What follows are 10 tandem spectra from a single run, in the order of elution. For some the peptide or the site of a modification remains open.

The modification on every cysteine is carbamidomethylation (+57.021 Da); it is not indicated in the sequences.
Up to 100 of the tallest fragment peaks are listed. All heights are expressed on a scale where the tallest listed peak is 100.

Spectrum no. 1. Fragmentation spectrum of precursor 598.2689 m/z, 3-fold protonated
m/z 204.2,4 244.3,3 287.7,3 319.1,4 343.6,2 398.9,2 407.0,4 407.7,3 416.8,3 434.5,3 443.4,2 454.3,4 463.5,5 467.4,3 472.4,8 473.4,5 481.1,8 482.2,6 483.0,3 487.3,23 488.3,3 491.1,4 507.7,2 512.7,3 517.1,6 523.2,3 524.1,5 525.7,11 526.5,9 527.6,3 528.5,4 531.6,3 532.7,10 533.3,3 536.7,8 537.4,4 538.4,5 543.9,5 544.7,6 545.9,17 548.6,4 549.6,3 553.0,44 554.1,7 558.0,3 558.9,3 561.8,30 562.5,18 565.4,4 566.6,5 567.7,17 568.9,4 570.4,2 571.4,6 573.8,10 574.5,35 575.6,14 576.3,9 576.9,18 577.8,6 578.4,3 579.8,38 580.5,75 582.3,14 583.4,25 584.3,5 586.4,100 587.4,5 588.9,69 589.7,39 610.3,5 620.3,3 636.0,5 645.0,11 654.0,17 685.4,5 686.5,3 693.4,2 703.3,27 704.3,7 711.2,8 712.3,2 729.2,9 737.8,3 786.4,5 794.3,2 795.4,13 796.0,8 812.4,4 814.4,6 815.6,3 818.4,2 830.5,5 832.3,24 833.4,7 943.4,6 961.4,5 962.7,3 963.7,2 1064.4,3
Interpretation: EKENVETMEESPADGK
How sure: 99%
Close rivals: none
Fragment ions:
y2: 204.2
y3: 319.1
y8²⁺: 416.8
b8-H2O²⁺: 472.4
y5: 487.3
y5+i: 488.3
y10²⁺: 532.7
b9-H2O²⁺: 536.7
b9²⁺: 545.9
y6: 574.5
y6+i: 575.6
b5-H2O: 582.3
b11-H2O²⁺: 645.0
b11²⁺: 654.0
y7: 703.3
y7+i: 704.3
b14²⁺: 795.4
b7-H2O: 812.4
y8 or y15²⁺: 832.3
b8: 961.4
y10: 1064.4

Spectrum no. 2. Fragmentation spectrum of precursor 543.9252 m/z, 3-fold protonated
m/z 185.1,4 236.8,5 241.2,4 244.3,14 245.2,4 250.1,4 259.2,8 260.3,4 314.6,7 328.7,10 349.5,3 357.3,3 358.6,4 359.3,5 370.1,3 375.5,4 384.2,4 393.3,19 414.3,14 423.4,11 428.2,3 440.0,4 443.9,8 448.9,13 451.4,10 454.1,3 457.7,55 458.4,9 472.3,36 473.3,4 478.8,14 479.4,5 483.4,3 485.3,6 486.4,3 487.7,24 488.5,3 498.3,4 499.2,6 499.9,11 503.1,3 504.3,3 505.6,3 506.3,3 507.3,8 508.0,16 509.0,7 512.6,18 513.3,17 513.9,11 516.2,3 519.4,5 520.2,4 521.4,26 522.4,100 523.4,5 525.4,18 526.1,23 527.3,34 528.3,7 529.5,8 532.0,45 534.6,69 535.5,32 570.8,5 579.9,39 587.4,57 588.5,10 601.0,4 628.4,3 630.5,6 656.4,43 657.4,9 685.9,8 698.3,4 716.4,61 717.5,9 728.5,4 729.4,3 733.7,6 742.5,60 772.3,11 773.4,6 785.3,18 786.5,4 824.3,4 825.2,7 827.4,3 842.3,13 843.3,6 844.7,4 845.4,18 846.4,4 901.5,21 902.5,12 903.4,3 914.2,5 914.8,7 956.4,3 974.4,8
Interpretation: RQEIEEEEDPDLK
How sure: 99%
Close rivals: none
Fragment ions:
b5²⁺: 328.7
b6²⁺: 393.3
b3: 414.3
y7²⁺: 423.4
b7-H2O²⁺: 448.9
b7²⁺: 457.7
y4: 472.3
y4+i: 473.3
y8-H2O²⁺: 478.8
y8²⁺: 487.7
b8-H2O²⁺: 513.3
b8²⁺: 522.4
b4: 527.3
b4+i: 528.3
b9²⁺: 579.9
y5: 587.4
y5+i: 588.5
b5: 656.4
b5+i: 657.4
y6: 716.4
y6+i: 717.5
b12²⁺: 742.5
b6: 785.3
b6+i: 786.5
y7: 845.4
y7+i: 846.4
y8: 974.4

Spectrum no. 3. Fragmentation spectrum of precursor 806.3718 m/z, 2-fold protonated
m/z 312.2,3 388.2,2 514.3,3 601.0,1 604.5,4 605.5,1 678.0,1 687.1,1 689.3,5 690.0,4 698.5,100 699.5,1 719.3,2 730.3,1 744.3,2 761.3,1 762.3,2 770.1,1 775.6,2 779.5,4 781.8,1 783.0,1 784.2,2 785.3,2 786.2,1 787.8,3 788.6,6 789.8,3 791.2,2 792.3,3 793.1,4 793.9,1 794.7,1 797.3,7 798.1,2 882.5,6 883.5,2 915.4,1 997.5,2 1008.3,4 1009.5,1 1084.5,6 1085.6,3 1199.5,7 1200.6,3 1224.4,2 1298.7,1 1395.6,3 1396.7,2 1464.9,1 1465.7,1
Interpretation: SEPVDSDYDTDLKK
How sure: 99%
Close rivals: none
Fragment ions:
y5: 604.5
y5+i: 605.5
y12-H2O²⁺: 689.3
y12²⁺: 698.5
p-H2O²⁺: 797.3
y7: 882.5
y7+i: 883.5
y8: 997.5
b9: 1008.3
b9+i: 1009.5
y9: 1084.5
y9+i: 1085.6
y10: 1199.5
y10+i: 1200.6
y12: 1395.6
y12+i: 1396.7

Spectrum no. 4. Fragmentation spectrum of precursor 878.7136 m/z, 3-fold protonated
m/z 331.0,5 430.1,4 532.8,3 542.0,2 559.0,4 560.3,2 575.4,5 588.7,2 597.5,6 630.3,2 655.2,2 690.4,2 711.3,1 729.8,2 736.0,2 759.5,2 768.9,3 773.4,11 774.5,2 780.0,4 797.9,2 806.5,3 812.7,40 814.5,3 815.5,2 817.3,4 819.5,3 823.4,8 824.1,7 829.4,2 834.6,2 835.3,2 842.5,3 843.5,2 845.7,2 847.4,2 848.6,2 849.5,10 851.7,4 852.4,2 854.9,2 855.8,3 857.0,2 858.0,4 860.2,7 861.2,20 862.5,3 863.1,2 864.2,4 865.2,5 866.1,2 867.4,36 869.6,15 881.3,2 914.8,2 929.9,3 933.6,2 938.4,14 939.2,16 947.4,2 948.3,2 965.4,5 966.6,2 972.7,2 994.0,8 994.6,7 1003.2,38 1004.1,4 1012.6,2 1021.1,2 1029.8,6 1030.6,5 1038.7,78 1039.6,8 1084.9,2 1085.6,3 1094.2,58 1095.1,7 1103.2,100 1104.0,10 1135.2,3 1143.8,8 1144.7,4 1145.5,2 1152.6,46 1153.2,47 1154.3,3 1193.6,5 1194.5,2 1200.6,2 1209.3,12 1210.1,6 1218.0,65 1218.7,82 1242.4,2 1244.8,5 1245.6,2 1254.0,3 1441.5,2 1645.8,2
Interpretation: AQMVEAEDDSHLDEMNEDKTAQK
How sure: 99%
Close rivals: none
Fragment ions:
b3: 331.0
b4: 430.1
y9²⁺: 532.8
y5: 575.4
y13²⁺: 780.0
y21³⁺: 812.7
y7: 819.5
y14²⁺: 823.4
y22-H2O³⁺ or y22-NH3³⁺: 849.5
y8: 933.6
y16²⁺: 938.4
y17-H2O²⁺: 994.0
y17²⁺: 1003.2
y18²⁺: 1038.7
b19²⁺ or y19-H2O²⁺: 1094.2
y19²⁺: 1103.2
y20²⁺: 1152.6
y10: 1193.6
y10+i: 1194.5
y21-H2O²⁺: 1209.3
y21²⁺: 1218.0
y14: 1645.8

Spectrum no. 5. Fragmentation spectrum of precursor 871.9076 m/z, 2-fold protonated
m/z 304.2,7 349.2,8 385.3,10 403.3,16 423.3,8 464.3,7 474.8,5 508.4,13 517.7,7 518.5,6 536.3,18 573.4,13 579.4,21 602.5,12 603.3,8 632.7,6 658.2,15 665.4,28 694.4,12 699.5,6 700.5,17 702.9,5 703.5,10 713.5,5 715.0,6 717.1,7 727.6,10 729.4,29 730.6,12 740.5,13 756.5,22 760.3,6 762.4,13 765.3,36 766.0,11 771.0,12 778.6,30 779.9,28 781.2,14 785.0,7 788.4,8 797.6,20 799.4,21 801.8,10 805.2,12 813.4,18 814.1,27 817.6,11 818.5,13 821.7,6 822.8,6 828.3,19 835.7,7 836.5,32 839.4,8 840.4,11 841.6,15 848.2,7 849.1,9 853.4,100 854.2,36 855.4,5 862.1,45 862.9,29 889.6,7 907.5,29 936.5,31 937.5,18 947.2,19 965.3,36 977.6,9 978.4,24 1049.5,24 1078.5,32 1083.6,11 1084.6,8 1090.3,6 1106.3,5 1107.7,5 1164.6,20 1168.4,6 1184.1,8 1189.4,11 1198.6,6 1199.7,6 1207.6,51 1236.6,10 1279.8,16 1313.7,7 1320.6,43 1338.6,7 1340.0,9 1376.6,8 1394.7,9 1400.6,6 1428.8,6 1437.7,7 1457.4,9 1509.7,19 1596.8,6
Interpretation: ALTHLELEAADDDDSK
How sure: 99%
Close rivals: none
Fragment ions:
y3: 349.2
b4: 423.3
y4: 464.3
a5: 508.4
b5: 536.3
y5: 579.4
b6: 665.4
y6: 694.4
y13²⁺: 729.4
y7: 765.3
b7: 778.6
y14²⁺: 779.9
y15²⁺ or y8: 836.5
b8-H2O: 889.6
b8: 907.5
y9: 965.3
b9: 978.4
b10: 1049.5
y10: 1078.5
b11: 1164.6
y11: 1207.6
y12: 1320.6
b13-H2O: 1376.6
b13: 1394.7
b14: 1509.7
b15: 1596.8

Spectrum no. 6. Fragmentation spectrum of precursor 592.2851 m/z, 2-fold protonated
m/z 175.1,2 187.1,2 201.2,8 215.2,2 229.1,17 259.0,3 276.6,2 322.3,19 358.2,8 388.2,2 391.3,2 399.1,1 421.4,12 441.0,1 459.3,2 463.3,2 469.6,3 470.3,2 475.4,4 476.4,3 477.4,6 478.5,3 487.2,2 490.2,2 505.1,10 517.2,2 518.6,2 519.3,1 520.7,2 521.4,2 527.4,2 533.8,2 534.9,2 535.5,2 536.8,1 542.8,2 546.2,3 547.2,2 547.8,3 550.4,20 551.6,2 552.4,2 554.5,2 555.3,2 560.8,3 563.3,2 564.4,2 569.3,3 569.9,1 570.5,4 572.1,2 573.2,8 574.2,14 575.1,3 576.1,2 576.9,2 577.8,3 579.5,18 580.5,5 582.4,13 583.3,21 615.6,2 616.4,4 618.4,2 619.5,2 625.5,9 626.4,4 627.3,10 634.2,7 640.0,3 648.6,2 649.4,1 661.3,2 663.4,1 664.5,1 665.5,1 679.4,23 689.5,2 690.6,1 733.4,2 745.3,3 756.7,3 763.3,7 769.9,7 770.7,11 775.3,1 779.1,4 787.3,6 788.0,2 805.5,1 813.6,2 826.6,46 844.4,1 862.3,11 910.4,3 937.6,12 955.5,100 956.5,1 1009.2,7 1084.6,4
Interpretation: VEEFEEVFR
How sure: 99%
Close rivals: none
Fragment ions:
a2: 201.2
b2: 229.1
y2: 322.3
b3: 358.2
y3: 421.4
b4-H2O: 487.2
b4: 505.1
y4: 550.4
p-H2O²⁺: 583.3
b5: 634.2
y5-H2O: 661.3
y5: 679.4
b6-H2O: 745.3
b6: 763.3
y6: 826.6
b7: 862.3
y7-H2O: 937.6
y7: 955.5
y7+i: 956.5
y8: 1084.6

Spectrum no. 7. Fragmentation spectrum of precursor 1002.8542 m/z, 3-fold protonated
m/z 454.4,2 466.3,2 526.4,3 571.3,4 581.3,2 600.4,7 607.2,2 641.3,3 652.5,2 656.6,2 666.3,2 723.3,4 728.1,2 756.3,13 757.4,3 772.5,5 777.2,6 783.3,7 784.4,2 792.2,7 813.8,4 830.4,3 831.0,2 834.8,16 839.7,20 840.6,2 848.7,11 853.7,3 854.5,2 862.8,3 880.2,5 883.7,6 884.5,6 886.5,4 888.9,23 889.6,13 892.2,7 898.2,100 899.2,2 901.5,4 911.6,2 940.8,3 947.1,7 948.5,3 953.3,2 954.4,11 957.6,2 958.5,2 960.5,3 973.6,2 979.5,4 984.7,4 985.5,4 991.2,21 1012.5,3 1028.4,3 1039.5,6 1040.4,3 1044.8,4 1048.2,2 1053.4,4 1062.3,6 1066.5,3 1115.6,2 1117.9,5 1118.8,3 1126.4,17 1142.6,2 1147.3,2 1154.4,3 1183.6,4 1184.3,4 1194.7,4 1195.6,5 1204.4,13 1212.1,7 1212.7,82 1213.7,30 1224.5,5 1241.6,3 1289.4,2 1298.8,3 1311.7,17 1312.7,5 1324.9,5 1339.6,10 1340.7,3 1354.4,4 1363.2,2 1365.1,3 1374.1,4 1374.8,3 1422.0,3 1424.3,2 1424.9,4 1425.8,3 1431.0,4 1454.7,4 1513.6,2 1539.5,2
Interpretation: APLEDDDKKPDDDKIVPLTEGDIQVLK
How sure: 99%
Close rivals: none
Fragment ions:
y5: 600.4
b6: 641.3
b7: 756.3
b7+i: 757.4
y7: 772.5
y14²⁺: 777.2
y15²⁺: 834.8
b15-H2O²⁺: 839.7
b15²⁺: 848.7
b16-H2O²⁺: 888.9
y16²⁺: 892.2
b16²⁺: 898.2
y8: 901.5
b26³⁺: 954.4
y9-NH3: 985.5
b9: 1012.5
y10: 1115.6
y20²⁺: 1126.4
y21²⁺: 1183.6
y11-H2O: 1194.7
b22²⁺: 1204.4
y11: 1212.7
y11+i: 1213.7
b11: 1224.5
y23²⁺: 1298.8
y12: 1311.7
y12+i: 1312.7
b12: 1339.6
b12+i: 1340.7
y24²⁺: 1363.2
b25²⁺: 1374.1
y13: 1424.9
y13+i: 1425.8
b13: 1454.7

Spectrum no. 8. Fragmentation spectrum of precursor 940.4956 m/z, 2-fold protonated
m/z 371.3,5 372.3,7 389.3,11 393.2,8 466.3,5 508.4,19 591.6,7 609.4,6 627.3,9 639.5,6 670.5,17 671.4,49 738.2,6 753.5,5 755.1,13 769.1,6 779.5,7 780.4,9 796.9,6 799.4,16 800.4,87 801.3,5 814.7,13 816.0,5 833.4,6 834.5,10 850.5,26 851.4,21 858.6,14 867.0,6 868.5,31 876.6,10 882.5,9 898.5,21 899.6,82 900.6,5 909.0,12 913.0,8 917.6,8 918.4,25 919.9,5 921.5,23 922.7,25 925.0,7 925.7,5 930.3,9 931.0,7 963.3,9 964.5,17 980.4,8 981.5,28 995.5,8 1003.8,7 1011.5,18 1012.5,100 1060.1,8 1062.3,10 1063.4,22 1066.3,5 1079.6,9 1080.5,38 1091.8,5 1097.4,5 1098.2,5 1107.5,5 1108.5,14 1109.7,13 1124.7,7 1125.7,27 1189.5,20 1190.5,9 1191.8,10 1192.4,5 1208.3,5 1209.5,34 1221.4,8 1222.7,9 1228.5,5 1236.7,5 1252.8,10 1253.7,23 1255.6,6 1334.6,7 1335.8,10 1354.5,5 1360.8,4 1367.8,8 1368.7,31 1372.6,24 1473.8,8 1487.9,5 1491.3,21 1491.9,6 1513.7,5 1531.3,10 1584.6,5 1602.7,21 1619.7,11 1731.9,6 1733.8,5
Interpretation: LEGEKNVEIISKFMDK
How sure: 80%
Close rivals: LEGEKNVEIIKSFMDK (confidence 5%)
These differ by one swap of neighbours.
Fragment ions for the first candidate:
y3: 393.2
b6: 671.4
b7-NH3: 753.5
y6: 755.1
y7-H2O: 850.5
y7: 868.5
b8-NH3: 882.5
b8: 899.6
b8+i: 900.6
y8-NH3: 964.5
y8: 981.5
b9-NH3: 995.5
b9: 1012.5
b10-H2O: 1107.5
b10-NH3: 1108.5
b10: 1125.7
y10: 1209.5
b13: 1487.9
b15: 1733.8

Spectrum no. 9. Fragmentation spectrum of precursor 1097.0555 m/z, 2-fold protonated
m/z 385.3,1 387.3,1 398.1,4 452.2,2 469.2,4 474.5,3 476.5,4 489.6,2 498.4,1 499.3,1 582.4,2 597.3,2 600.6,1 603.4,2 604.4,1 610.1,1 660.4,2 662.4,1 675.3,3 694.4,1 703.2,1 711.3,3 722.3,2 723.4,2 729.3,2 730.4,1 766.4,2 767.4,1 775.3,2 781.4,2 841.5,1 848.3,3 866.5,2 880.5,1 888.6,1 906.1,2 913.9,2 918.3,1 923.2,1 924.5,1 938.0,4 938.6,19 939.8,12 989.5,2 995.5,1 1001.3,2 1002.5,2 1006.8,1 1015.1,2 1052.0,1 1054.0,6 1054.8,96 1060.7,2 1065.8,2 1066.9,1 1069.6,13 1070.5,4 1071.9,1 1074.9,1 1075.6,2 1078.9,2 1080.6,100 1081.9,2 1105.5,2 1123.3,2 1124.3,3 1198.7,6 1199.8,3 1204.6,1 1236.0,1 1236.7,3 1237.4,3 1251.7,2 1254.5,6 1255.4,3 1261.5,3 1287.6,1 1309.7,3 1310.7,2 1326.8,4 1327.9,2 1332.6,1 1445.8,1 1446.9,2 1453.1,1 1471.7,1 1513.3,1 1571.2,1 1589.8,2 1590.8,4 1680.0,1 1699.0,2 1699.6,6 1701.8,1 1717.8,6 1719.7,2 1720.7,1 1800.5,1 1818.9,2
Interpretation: TVLTDAEVIESEMISVTPMK
How sure: 90%
Close rivals: none
Fragment ions:
y4: 476.5
y13-H2O²⁺: 723.4
a15: 1590.8
b16: 1717.8
b17: 1818.9

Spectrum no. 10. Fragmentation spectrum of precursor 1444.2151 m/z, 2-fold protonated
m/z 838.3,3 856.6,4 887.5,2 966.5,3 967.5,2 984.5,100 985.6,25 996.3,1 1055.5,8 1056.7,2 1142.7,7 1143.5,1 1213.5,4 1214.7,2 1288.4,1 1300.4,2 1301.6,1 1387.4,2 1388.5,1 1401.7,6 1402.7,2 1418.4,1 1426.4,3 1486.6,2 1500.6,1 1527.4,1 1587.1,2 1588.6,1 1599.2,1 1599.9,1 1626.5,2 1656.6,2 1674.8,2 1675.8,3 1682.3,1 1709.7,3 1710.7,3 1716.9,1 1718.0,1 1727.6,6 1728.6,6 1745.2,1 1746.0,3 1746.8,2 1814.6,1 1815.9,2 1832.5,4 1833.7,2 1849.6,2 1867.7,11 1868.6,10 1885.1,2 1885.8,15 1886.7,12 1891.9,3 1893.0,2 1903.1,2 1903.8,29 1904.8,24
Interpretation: GLDYYTGLIYEVVTSASAPPENASELK
How sure: 90%
Close rivals: none
Fragment ions:
y9-H2O: 966.5
y9: 984.5
y9+i: 985.6
y10: 1055.5
y10+i: 1056.7
y11: 1142.7
y11+i: 1143.5
y12: 1213.5
y13: 1300.4
b12: 1387.4
b12+i: 1388.5
y14: 1401.7
y14+i: 1402.7
b13: 1486.6
b16: 1746.0
b16+i: 1746.8
b18-H2O: 1885.8
b18-H2O+i: 1886.7
y18: 1891.9
y18+i: 1893.0
b18: 1903.8
b18+i: 1904.8

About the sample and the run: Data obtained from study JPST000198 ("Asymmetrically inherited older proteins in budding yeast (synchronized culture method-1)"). Sample source (organism): Saccharomyces cerevisiae. Experimental condition: material: daughter cells; treatment: alpha-factor synchronization; time: one cell cycle after G1 release; fraction: fraction 2. The protease here was trypsin. Spectrometer: LTQ Orbitrap. Low-resolution MS/MS; allow 0.5 m/z on fragment masses.